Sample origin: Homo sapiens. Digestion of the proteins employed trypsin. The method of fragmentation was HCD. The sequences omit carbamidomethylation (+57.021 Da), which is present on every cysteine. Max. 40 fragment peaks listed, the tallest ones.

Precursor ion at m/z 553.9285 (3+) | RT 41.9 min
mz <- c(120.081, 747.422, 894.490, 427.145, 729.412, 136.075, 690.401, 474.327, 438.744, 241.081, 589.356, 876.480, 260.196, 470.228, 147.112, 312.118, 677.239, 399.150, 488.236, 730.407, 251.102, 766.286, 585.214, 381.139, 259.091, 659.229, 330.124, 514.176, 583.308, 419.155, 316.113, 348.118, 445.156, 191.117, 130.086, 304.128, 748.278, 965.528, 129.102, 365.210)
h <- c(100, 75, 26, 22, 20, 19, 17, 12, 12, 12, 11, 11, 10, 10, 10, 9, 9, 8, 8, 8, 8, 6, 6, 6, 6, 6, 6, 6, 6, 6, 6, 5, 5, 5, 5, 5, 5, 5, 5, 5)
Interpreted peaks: 147.112 [y_1 +K] | 260.196 [y_2 +I] | 474.327 [y_4 +TL] | 589.356 [y_5 +D] | 690.401 [y_6 +T] | 747.422 [y_7 +G] | 894.490 [y_8 +F] | 965.528 [y_9 +A] | 259.091 [b_2 +EE] | 445.156 [b_4 +AD] | 766.286 [b_7 +YSA] | 129.102 [y_1-H2O] | 130.086 [y_1-NH3] | 729.412 [y_7-H2O] | 365.210 [y_7-H2O++] | 876.480 [y_8-H2O] | 438.744 [y_8-H2O++] | 241.081 [b_2-H2O] | 312.118 [b_3-H2O] | 427.145 [b_4-H2O] | 677.239 [b_6-H2O] | 748.278 [b_7-H2O] | 251.102 [int YS] | 316.113 [int EAD] | 120.081 [imm. F] | 136.075 [imm. Y]
Leading candidate: EEADYSAFGTDTLIK - high
Molecular formula: C73H110N16O28
Monoisotopic mass: 1658.7675 Da
Backbone bonds with an ion: 10 of 14
Protein match: Partitioning defective 6 homolog beta (PARD6B, Q9BYG5)
Protein's organism: Homo sapiens
Precursor neutral mass: 1658.764 Da